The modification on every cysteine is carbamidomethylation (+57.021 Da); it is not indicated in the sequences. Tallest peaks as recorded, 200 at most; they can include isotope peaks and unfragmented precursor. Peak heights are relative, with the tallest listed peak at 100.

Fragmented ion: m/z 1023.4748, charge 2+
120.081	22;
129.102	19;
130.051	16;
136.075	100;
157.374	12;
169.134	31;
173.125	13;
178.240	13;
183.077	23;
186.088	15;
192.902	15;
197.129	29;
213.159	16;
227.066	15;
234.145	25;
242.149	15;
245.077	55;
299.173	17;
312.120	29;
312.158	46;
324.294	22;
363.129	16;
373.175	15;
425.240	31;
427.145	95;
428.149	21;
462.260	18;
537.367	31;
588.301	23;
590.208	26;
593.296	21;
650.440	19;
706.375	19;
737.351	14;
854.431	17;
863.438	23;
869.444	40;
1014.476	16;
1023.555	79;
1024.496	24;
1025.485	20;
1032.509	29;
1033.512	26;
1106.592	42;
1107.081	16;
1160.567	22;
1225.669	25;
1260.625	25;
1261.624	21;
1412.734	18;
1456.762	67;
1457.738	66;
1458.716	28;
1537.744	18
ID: (-17.03)-QAEDYPVDLYYLMDLSK
How sure: very high
Elemental formula: C94H136N18O31S; Monoisotopic mass: 2044.9340 Da; Precursor error: +0.5 ppm; Explained intensity: 56%; Neutral mass: 2044.935 Da
Explained peaks:
imm. Y: 136.075
b4+: 427.145
y12+: 1456.762
internal-ED: 245.077
internal-PVD: 312.158
y7+: 869.444
internal-PVDL: 425.240
internal-PV-CO: 169.134
b3+: 312.120
y8+: 1032.509
internal-PV: 197.129
y8+ isotope: 1033.512
b5+: 590.208
y10+: 1260.625
y2+: 234.145
b2+: 183.077
internal-PVDLY: 588.301
b4+ isotope: 428.149
y5+: 593.296
y10+ isotope: 1261.624
y6+: 706.375
y1-H2O+: 129.102
y4+: 462.260
parent-H2O++: 1014.476
internal-ED-H2O: 227.066

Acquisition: Peptides were generated by digestion with trypsin. The measurements were made on Q Exactive HF.